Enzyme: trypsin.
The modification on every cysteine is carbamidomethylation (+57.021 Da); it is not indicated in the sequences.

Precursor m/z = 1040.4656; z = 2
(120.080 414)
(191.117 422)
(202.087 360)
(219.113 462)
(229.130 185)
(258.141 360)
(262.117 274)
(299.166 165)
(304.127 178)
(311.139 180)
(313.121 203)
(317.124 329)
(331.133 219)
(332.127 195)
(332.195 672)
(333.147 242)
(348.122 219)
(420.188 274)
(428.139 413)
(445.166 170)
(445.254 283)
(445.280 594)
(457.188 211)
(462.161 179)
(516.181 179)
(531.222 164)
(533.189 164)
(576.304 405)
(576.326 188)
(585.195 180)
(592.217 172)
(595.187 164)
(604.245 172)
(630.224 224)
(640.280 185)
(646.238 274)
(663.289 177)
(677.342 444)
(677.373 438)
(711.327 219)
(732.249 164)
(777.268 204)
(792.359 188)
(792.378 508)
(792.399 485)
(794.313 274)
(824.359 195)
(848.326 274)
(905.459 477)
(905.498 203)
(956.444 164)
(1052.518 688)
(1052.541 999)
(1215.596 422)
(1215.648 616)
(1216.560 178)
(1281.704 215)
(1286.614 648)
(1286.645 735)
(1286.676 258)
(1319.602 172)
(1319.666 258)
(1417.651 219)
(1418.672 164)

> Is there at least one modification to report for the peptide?
No.

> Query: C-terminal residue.
K, lysine.

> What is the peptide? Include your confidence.
  AFNSENMAYFIDTMLGQK (high, 99%)

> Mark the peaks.
  332.195 y3
  445.280 y4
  576.326 y5
  677.373 y6
  792.399 y7
  905.459 y8
  1052.541 y9
  1215.596 y10
  1286.645 y11
  219.113 b2
  420.188 b4
  794.313 b7
  258.141 y2-NH3
  531.222 b5-H2O
  646.238 b6-NH3
  848.326 b8-NH3
  191.117 a2
  262.117 int FN
  311.139 int YF
  348.122 int DTM
  445.166 int NSEN
  120.080 imm F

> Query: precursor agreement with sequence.
m/z (calc) = 1040.4794; error = -13.2 ppm.